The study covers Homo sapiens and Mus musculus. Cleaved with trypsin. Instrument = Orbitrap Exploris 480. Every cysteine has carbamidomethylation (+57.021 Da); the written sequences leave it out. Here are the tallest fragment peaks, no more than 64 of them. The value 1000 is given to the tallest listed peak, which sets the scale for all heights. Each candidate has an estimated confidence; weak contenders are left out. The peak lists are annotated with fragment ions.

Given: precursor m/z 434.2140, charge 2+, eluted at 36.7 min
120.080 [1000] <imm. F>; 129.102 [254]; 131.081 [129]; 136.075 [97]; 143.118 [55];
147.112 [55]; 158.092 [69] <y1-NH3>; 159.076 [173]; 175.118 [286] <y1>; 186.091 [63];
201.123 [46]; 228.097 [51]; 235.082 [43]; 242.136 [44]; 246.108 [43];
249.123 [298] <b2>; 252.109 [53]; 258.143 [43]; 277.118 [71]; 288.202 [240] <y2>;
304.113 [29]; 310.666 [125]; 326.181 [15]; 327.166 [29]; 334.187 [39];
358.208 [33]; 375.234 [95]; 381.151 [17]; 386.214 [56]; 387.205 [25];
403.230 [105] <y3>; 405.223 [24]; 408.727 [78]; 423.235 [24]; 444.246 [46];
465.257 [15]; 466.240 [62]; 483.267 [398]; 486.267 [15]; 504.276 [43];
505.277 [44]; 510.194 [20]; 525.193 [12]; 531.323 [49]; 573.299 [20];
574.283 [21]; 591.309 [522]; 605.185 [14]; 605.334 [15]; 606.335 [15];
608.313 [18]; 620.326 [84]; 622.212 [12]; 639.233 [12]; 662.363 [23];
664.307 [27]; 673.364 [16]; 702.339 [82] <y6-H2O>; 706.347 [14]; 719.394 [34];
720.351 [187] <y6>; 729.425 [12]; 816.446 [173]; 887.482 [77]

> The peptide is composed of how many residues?
Its length is 7 residues.

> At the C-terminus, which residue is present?
Arginine, R.

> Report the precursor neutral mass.
866.413 Da, the result of (m/z minus 1.00728) times 2.

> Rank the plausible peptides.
{"FTESDLR": 0.90}
Likely interfering peptide: TGSAVAPVHPPNR, charge 3, m/z 434.90; its peaks: 159.076: b2; 246.108: b3; 386.214: y3; 483.267: y4; 620.326: y5; 719.394: y6; 816.446: y7; 887.482: y8